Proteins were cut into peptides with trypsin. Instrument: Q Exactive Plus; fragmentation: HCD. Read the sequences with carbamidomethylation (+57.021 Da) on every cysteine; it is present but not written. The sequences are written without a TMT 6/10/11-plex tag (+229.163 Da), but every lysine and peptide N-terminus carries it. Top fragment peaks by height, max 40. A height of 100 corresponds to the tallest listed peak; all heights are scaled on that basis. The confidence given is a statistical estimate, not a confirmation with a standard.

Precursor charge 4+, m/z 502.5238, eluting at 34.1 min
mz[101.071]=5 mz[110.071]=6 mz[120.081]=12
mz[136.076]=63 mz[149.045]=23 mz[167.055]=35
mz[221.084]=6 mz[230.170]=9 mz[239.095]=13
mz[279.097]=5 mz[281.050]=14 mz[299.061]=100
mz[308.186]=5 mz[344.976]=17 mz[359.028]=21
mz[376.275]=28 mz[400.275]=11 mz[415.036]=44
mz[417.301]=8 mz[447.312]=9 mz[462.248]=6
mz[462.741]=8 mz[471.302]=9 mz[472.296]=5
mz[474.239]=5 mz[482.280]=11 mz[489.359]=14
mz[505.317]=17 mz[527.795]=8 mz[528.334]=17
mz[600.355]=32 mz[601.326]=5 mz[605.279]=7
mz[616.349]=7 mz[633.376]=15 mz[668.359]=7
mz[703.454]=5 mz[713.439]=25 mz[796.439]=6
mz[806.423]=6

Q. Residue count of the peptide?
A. A total of 13 residues.

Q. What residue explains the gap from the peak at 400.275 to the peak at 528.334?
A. The residue mass of glutamine (Q) is 128.059, which matches the gap of 128.059.

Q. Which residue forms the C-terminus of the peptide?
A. Lysine (K)

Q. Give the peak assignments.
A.
y1 +K 376.275
y2 +A 447.312
y7++ 527.795
y8++ +F 601.326
b2 +GL 400.275
b3 +Q 528.334
b5 +YD 806.423
y6-H2O++ 462.248
y6-NH3++ 462.741
immonium Q 101.071
immonium H 110.071
immonium F 120.081
immonium Y 136.076
intact tag 230.170

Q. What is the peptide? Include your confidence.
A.
  GLQYDFIQDNHAK, 99%

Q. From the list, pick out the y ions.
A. y1, y2, y7 and y8.

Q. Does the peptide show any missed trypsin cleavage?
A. No.

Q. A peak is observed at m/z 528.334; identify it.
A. At m/z 528.334: b3, corresponding to the first 3 residues (GLQ), charge 1+.

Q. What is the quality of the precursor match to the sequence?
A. The expected m/z is 502.5230, making the error +1.7 ppm.